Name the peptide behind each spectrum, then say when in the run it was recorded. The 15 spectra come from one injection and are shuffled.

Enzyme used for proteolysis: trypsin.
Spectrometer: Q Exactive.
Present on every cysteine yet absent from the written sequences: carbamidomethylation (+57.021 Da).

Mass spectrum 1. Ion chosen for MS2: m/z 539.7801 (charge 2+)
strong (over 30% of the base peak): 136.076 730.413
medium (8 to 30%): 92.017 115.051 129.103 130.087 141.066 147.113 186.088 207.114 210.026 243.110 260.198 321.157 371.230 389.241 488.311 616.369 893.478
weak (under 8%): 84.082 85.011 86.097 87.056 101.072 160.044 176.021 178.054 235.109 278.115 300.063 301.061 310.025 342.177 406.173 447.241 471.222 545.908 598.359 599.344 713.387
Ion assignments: 136.08: immonium Y | 730.41: y_6 | 186.09: b_3 | 147.11: y_1 | 893.48: y_7 | 260.20: y_2 | 207.11: int AY-CO | 488.31: y_4 | 389.24: y_3 | 371.23: y_3-H2O | 115.05: b_2 | 616.37: y_5 | 129.10: y_1-H2O | 243.11: int NQ | 130.09: y_1-NH3 | 471.22: int NQVE | 713.39: y_6-NH3 | 86.10: immonium L/I | 278.12: int YN | 599.34: y_5-NH3 | 87.06: a_2 | 342.18: int NQV | 84.08: immonium K-NH3 | 447.24: y_7 2+ | 101.07: immonium Q | 406.17: int YNQ | 235.11: int AY | 598.36: y_5-H2O
Proposed sequence: GGAYNQVELK (secure)
tR = 47.2 min

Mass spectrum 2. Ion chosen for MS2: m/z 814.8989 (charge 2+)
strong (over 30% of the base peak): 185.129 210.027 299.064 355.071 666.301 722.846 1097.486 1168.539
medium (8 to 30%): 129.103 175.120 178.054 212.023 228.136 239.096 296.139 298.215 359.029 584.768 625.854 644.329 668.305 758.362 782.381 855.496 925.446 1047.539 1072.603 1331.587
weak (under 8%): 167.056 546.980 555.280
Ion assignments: 1168.54: y_11 | 1097.49: y_10 | 666.30: y_12 2+ | 185.13: b_2 | 722.85: y_13 2+ | 1331.59: y_12 | 925.45: y_8 | 298.22: b_3 | 584.77: y_11 2+ | 175.12: y_1 | 668.31: y_6 | 758.36: y_14 2+
Proposed sequence: LALYAGDKEGSGYER (secure)
tR = 65.5 min

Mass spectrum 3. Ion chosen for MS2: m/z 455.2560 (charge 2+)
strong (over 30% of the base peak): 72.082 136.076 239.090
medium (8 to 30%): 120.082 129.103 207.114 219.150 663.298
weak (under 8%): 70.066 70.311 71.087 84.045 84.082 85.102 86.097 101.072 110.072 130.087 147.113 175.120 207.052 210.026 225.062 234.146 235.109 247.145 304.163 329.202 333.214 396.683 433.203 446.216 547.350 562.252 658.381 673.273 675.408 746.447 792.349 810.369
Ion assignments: 136.08: immonium Y | 72.08: immonium V | 207.11: a_2 | 129.10: y_1-H2O | 234.15: y_2 | 235.11: b_2 | 333.21: y_3 | 101.07: immonium Q | 746.45: y_7 | 147.11: y_1 | 675.41: y_6 | 86.10: immonium L/I | 547.35: y_5 | 658.38: y_6-NH3 | 84.08: immonium K-NH3 | 84.05: immonium Q-NH3 | 130.09: y_1-NH3 | 329.20: y_6-H2O 2+
Proposed sequence: YAQTIVSK (secure)
Likely also present: VFTEEER (2+, m/z 455.22): 175.12: y_1 | 247.15: b_2 | 304.16: y_2 | 433.20: y_3 | 562.25: y_4 | 663.30: y_5 | 810.37: y_6
tR = 34.1 min

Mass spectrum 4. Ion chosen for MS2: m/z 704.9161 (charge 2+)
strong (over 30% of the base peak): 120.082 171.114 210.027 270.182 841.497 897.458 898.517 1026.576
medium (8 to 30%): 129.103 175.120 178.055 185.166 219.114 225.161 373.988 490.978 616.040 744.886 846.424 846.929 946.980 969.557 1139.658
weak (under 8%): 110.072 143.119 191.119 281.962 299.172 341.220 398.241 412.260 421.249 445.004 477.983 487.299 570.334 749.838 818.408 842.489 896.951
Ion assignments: 1026.58: y_11 | 270.18: b_3 | 898.52: y_9 | 841.50: y_8 | 171.11: b_2 | 969.56: y_10 | 1139.66: y_12 | 175.12: y_1 | 487.30: y_4 | 570.33: y_12 2+ | 299.17: int IGAG | 421.25: y_8 2+ | 341.22: int AVIG | 143.12: a_2
Proposed sequence: VAVIGAGPSGLAQLR (secure)
tR = 85.1 min

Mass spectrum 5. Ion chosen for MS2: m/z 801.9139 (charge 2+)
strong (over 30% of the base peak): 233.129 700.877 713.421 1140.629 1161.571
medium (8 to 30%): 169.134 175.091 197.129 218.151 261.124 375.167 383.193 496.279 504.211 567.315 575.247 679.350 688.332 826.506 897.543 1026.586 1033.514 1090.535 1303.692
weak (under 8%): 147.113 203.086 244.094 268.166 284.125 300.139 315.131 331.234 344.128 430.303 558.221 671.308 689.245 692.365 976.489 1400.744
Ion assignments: 713.42: y_7 | 700.88: y_13 2+ | 233.13: int PY-CO | 1140.63: y_11 | 897.54: y_9 | 575.25: int PYNEA | 826.51: y_8 | 261.12: int PY | 375.17: int PYN | 504.21: int PYNE | 688.33: int PYNEAI | 1026.59: y_10 | 383.19: int PADV | 496.28: int PADVI | 1303.69: y_12 | 218.15: y_2 | 567.32: int PADVIA | 175.09: a_2 | 315.13: int NEA | 203.09: b_2 | 430.30: y_4 | 692.37: y_13-NH3 2+ | 331.23: y_3 | 284.13: int PAD | 300.14: b_3 | 1400.74: y_13 | 147.11: y_1 | 244.09: int NE
Proposed sequence: MAPYNEAIPADVIAK (secure)
Likely also present: DMPVAGGGGEAAMTALR (2+, m/z 802.38): 344.13: b_3 | 976.49: y_10 | 1033.51: y_11 | 1090.54: y_12 | 1161.57: y_13
tR = 89.0 min

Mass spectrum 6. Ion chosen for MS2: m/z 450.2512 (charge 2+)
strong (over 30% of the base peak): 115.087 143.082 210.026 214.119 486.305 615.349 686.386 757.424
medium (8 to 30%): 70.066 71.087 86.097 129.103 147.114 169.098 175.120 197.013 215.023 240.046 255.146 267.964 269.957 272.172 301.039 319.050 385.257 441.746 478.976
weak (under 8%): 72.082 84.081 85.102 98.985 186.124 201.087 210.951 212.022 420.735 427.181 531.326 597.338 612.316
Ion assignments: 143.08: b_2 | 115.09: a_2 | 615.35: y_5 | 686.39: y_6 | 757.42: y_7 | 214.12: b_3 | 486.31: y_4 | 175.12: y_1 | 272.17: y_2 | 86.10: immonium L/I | 70.07: immonium P | 255.15: y_2-NH3 | 385.26: y_3 | 597.34: y_5-H2O | 186.12: a_3 | 201.09: int AE
Proposed sequence: AAAAETLPR (secure)
tR = 33.0 min

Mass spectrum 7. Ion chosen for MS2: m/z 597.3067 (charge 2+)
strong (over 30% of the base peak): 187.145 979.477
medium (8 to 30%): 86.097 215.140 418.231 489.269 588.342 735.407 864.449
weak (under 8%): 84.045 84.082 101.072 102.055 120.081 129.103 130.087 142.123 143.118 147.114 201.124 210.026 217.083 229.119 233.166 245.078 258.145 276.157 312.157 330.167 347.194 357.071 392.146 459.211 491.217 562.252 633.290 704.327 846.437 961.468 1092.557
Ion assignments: 187.15: a_2 | 979.48: y_9 | 215.14: b_2 | 489.27: y_5 | 735.41: y_7 | 86.10: immonium L/I | 588.34: y_6 | 864.45: y_8 | 418.23: y_4 | 330.17: b_3 | 347.19: y_3 | 245.08: int DE | 392.15: int DEF | 120.08: immonium F | 147.11: y_1 | 129.10: y_1-H2O | 276.16: y_2 | 491.22: int DEFV | 229.12: int LD | 84.08: immonium K-NH3 | 84.05: immonium E-H2O | 130.09: y_1-NH3 | 459.21: b_4 | 846.44: y_8-H2O | 217.08: int DE-CO | 961.47: y_9-H2O | 258.15: y_2-H2O | 201.12: int LD-CO | 102.06: immonium E | 1092.56: y_10 | 312.16: b_3-H2O
Proposed sequence: TLDEFVAAAEK (secure)
tR = 89.8 min

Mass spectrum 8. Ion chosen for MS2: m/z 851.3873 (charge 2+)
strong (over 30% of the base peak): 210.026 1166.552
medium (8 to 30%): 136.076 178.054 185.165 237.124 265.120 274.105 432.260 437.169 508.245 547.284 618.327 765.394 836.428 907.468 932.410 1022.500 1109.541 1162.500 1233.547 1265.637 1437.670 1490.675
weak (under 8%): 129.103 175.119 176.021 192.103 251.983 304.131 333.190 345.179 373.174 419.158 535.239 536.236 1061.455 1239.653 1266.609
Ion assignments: 1166.55: y_12 | 836.43: y_8 | 437.17: b_4 | 907.47: y_9 | 765.39: y_7 | 1265.64: y_13 | 237.12: a_2 | 136.08: immonium Y | 1109.54: y_11 | 1022.50: y_10 | 508.25: a_5 | 265.12: b_2 | 432.26: y_4 | 1437.67: y_15 | 274.11: int TGD | 618.33: y_6 | 547.28: y_5 | 536.24: b_5 | 333.19: y_3 | 373.17: int TGDV | 419.16: b_4-H2O | 175.12: y_1 | 304.13: b_3-H2O
Proposed sequence: YTGDVGSDAAFADVSAR (secure)
tR = 83.7 min

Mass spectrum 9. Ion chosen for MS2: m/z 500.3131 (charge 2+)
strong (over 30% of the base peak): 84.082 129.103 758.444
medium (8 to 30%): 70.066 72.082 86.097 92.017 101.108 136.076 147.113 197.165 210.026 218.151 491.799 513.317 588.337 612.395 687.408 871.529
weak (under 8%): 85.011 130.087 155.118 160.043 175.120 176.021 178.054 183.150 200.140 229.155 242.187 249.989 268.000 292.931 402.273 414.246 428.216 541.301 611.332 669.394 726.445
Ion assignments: 129.10: y_1-H2O | 84.08: immonium K-NH3 | 758.44: y_8 | 86.10: immonium L/I | 218.15: y_2 | 72.08: immonium V | 871.53: y_9 | 147.11: y_1 | 101.11: a_1 | 588.34: y_6 | 491.80: p-NH3 2+ | 687.41: y_7 | 242.19: b_2 | 402.27: y_4 | 130.09: y_1-NH3 | 669.39: b_7 | 200.14: y_2-H2O
Proposed sequence: KLAVADAIAK (secure)
tR = 60.7 min

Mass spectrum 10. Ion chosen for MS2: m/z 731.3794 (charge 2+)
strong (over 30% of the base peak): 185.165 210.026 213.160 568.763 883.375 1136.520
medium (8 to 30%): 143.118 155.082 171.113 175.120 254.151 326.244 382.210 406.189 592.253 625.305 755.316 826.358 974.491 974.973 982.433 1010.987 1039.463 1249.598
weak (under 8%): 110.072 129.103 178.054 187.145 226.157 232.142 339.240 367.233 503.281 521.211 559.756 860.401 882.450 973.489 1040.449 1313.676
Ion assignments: 1136.52: y_11 | 568.76: y_11 2+ | 213.16: b_2 | 883.38: y_8 | 185.17: a_2 | 155.08: int PG | 755.32: y_6 | 1039.46: y_10 | 625.31: y_12 2+ | 592.25: y_5 | 254.15: int PGV | 826.36: y_7 | 406.19: y_3 | 1249.60: y_12 | 175.12: y_1 | 382.21: int PGVGA | 326.24: b_3 | 367.23: int VLPG | 521.21: y_4 | 559.76: y_11-H2O 2+
Proposed sequence: IVLPGVGAYADCAR (secure)
tR = 92.1 min

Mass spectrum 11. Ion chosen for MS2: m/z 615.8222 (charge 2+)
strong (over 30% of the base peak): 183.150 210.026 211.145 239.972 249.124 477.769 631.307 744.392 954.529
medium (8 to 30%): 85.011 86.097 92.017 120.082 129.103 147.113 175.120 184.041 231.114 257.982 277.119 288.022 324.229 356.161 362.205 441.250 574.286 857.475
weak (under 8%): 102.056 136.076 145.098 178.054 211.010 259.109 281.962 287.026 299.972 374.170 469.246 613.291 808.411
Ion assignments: 744.39: y_7 | 183.15: int PI-CO | 631.31: y_6 | 249.12: a_2 | 211.15: int PI | 477.77: y_9 2+ | 954.53: y_9 | 129.10: y_1-H2O | 574.29: y_5 | 86.10: immonium L/I | 120.08: immonium F | 857.48: y_8 | 356.16: b_3-H2O | 277.12: b_2 | 362.21: y_3 | 147.11: y_1 | 324.23: int PIL | 259.11: b_2-H2O | 469.25: b_4-H2O | 374.17: b_3 | 102.06: a_1 | 613.29: y_6-H2O
Proposed sequence: EFPILGPDSQK (secure)
tR = 85.5 min

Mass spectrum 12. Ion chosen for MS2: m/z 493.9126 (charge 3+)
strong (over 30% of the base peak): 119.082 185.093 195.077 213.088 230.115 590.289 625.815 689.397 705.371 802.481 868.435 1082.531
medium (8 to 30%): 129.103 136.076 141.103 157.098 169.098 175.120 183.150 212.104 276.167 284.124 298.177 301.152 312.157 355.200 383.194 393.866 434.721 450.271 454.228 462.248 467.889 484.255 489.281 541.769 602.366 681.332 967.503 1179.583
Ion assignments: 230.12: b_2 | 868.44: y_6 | 625.82: y_10 2+ | 213.09: b_2-NH3 | 705.37: y_5 | 1082.53: y_8 | 484.26: y_7 2+ | 284.12: b_3-NH3 | 462.25: y_3 | 967.50: y_7 | 312.16: int PDV | 175.12: y_1 | 541.77: y_8 2+ | 681.33: y_11-NH3 2+ | 136.08: immonium Y | 141.10: int AP-CO | 393.87: y_9 3+ | 301.15: b_3 | 434.72: y_6 2+ | 212.10: b_2-H2O | 276.17: y_2 | 169.10: int AP | 1179.58: y_9 | 383.19: int APDV
Proposed sequence: TQAPDVYDKWTR (secure)
tR = 71.0 min

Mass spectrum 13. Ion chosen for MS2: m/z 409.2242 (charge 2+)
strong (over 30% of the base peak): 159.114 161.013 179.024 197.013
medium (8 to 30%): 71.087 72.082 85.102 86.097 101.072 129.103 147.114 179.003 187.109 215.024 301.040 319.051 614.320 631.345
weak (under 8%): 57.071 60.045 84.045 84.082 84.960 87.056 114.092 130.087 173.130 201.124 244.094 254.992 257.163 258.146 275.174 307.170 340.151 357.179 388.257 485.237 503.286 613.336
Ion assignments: 159.11: a_2 | 631.35: y_5 | 187.11: b_2 | 86.10: immonium L/I | 614.32: y_5-NH3 | 72.08: immonium V | 101.07: immonium Q | 147.11: y_1 | 129.10: y_1-H2O | 503.29: y_4 | 613.34: y_5-H2O | 60.05: a_1 | 258.15: y_2-NH3 | 388.26: y_3 | 244.09: int QD | 357.18: int QDL | 275.17: y_2 | 307.17: y_5-H2O 2+ | 84.08: immonium K-NH3 | 84.05: immonium Q-NH3 | 257.16: y_2-H2O | 130.09: y_1-NH3 | 485.24: int QDLQ
Proposed sequence: SVQDLQK (secure)
tR = 24.0 min

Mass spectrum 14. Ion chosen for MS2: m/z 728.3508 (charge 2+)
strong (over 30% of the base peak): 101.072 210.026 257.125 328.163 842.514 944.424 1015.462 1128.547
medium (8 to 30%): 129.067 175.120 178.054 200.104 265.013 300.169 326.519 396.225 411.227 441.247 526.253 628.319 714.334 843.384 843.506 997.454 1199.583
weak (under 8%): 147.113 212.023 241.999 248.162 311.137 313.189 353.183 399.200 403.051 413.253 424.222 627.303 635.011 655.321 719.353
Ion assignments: 1015.46: y_9 | 328.16: b_4 | 257.13: b_3 | 101.07: a_2 | 944.42: y_8 | 1128.55: y_10 | 1199.58: y_11 | 200.10: int AQ | 129.07: b_2 | 714.33: y_6 | 843.38: y_7 | 997.45: y_9-H2O | 411.23: y_3 | 441.25: b_5 | 526.25: y_4 | 300.17: a_4 | 313.19: int QAI | 147.11: y_1 | 413.25: a_5 | 248.16: y_2 | 627.30: y_5 | 719.35: p-H2O 2+ | 424.22: b_5-NH3 | 655.32: y_12-H2O 2+ | 311.14: b_4-NH3
Proposed sequence: GAQAIATESTDYTK (secure)
tR = 53.7 min

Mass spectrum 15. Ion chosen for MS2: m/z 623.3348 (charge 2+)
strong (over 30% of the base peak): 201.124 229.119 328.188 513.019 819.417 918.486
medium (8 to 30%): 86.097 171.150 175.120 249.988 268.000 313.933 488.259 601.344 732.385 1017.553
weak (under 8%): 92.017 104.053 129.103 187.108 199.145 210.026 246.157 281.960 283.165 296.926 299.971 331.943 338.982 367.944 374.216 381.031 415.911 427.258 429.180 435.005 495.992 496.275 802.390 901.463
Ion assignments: 229.12: b_2 | 819.42: y_7 | 918.49: y_8 | 201.12: a_2 | 328.19: b_3 | 601.34: y_5 | 732.39: y_6 | 488.26: y_4 | 1017.55: y_9 | 86.10: immonium L/I | 171.15: int VV-CO | 175.12: y_1 | 199.15: int VV | 246.16: y_2 | 802.39: y_7-NH3 | 427.26: b_4 | 901.46: y_8-NH3 | 374.22: y_3 | 104.05: immonium M | 187.11: int VS | 496.28: b_5-H2O
Proposed sequence: DLVVSMLNQAR (secure)
tR = 102.3 min